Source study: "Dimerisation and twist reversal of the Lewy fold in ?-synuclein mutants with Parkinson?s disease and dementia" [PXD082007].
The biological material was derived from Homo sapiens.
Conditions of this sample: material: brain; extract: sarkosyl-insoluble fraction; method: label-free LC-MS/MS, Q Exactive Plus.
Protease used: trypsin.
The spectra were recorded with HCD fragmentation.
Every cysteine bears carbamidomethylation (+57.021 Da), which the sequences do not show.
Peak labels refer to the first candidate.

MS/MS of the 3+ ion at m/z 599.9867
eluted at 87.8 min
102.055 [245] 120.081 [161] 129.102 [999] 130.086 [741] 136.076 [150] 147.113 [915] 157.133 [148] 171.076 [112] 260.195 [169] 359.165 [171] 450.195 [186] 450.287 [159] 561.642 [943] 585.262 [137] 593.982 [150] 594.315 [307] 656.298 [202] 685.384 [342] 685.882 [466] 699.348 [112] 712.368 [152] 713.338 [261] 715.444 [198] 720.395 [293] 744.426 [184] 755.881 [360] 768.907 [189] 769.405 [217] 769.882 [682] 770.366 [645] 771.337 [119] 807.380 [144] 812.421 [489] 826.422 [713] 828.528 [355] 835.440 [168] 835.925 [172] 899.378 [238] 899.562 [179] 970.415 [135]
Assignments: E immonium at 102.055, y1-18 at 129.102, y1-17 at 130.086, y1 at 147.113, y2 at 260.195, b3 at 359.165, b8^2 at 450.195, y8^2 at 450.287, y15^3 at 561.642, b5 at 585.262, precursor-18^3 at 593.982, precursor-17^3 at 594.315, b6 at 656.298, b13^2 at 713.338, y6 at 715.444, y13^2 at 720.395, b14^2 at 769.882, b15^2 at 826.422, y7 at 828.528, b8 at 899.378, y8 at 899.562, b9 at 970.415
Shortlist: {"N[Deamidated]SRPEANEALERGLLK": "95%"}
Modifications: deamidation on N1 | Precursor error: +0.1 ppm | Share of listed intensity explained: 66% | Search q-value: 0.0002 | Source protein: Chloride intracellular channel protein 4 (CLIC4, Q9Y696) | Protein positions: 131-146